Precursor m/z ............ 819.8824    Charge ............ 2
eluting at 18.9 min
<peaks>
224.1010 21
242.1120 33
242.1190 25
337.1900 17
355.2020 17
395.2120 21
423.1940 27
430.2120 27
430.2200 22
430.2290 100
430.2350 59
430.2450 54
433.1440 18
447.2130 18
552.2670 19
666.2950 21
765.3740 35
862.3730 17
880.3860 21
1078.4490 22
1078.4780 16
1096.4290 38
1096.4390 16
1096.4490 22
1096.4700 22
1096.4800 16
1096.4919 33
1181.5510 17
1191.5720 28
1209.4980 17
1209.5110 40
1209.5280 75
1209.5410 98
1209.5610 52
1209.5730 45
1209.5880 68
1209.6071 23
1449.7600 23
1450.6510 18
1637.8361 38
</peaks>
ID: GDIHENVDTDLPGSLG
Conf.: very likely, 90%
Runners-up: n/a
Mods: none
Monoisotopic mass: 1637.7533 Da
Precursor error: -1.9 ppm
Backbone bonds with an ion: 7 of 15
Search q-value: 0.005
Protein's organism: Homo sapiens
Measured neutral mass: 1637.750 Da
Assigned peaks: 430.2290 [y5], 423.1940 [b4], 666.2950 [b6 +EN], 765.3740 [b7 +V], 880.3860 [b8 +D], 1096.4490 [b10 +TD], 1209.5410 [b11 +L], 1450.6510 [b14 +PGS], 862.3730 [b8-H2O], 1078.4490 [b10-H2O], 1191.5720 [b11-H2O], 1181.5510 [a11], 224.1010 [int. PGS-H2O], 242.1120 [int. PGS], 355.2020 [int. LPGS]

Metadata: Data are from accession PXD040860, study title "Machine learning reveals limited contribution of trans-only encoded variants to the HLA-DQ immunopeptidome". The sample originates from Homo sapiens. The sample: run type: fraction series; strain: IHW09093; material: HLA-homozygous B lymphoblastoid cells; medium: RPMI with 15% fetal bovine serum and sodium pyruvate; extract: HLA-DQ-bound peptides (SPVL3 antibody affinity eluate); fraction: RP-HPLC fraction 20. Note that the peptides were measured with no protease digestion. What were the spectra measured on? TripleTOF 5600.